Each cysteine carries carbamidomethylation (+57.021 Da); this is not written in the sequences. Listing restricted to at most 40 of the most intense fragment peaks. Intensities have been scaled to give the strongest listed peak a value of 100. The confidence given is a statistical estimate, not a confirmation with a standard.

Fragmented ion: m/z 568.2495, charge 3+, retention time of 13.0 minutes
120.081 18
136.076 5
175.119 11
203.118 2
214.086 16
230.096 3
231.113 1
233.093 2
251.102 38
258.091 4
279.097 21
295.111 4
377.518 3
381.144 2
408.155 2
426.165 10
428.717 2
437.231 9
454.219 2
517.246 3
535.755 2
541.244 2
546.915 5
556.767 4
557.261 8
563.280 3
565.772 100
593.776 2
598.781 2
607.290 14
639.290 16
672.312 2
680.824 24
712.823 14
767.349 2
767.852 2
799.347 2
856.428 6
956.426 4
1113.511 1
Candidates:
#1 DYFM[Oxidation]PCPGRGHGHR	very high, 99%
Formula: C72H103N25O20S2 | Precursor mass error: +0.8 ppm | Matched intensity: 86% | Backbone bonds with an ion: 7 of 13 | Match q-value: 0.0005 | Protein's organism: Homo sapiens | Neutral mass: 1701.727 Da | Order not fixed by the main ion series: D1-Y2, P7-R9, G10-H13
Peak identities: 175.119 y1, 563.280 y5, 437.231 y8^2, 517.246 y9^2, 565.772 y10^2, 639.290 y11^2, 712.823 y12^2, 279.097 b2, 426.165 b3, 856.428 y8-NH3, 428.717 y8-NH3^2, 1113.511 y10-NH3, 557.261 y10-NH3^2, 607.290 y11-CH4SO^2, 680.824 y12-CH4SO^2, 408.155 b3-H2O, 251.102 a2, 546.915 precursor-CH4SO^3, 230.096 int(PC-CO), 258.091 int(PC), 295.111 int(FM[Oxidation]), 120.081 Imm-F, 136.076 Imm-Y

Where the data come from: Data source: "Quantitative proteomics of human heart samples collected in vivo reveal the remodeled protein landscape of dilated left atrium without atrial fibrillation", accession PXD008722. The specimen is from Homo sapiens. Conditions of this sample: material: right atrium biopsy; clinical group: mitral valve regurgitation; fraction: 7. Proteolysis was carried out with trypsin. Instrument: Q Exactive (fragmentation by HCD).